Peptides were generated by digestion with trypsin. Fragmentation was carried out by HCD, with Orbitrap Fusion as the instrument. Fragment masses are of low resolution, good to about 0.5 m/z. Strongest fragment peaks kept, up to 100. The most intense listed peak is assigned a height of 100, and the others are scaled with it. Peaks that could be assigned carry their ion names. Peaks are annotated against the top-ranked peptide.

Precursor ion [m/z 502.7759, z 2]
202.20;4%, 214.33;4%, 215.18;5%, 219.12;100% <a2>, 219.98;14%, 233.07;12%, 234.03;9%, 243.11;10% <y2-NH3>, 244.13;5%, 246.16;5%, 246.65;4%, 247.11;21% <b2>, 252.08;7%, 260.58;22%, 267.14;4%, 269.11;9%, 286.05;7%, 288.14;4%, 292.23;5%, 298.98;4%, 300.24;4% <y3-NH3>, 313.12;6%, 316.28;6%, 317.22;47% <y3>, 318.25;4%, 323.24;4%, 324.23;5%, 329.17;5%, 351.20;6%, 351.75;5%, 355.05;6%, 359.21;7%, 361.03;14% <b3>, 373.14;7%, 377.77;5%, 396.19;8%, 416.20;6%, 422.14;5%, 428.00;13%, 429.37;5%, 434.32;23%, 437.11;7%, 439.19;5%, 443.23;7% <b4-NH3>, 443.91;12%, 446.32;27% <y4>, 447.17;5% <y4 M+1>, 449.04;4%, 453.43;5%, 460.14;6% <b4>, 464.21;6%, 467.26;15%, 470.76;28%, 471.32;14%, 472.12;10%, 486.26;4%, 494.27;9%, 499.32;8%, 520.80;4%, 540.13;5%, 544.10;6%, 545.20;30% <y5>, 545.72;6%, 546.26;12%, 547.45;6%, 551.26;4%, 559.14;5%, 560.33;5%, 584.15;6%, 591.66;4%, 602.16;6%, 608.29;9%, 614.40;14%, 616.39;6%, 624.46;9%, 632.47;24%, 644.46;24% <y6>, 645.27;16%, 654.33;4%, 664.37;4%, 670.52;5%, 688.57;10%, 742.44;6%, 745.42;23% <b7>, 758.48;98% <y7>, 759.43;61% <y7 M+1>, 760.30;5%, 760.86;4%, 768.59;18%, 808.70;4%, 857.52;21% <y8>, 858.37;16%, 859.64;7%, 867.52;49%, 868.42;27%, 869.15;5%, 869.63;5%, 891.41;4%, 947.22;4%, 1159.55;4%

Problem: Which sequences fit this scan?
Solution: M(+15.99)VNVVEGLK
Probability: 0.99

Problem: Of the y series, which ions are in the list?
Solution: y3, y4, y5, y6, y7 and y8.

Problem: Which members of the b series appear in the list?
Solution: b2, b3, b4 and b7.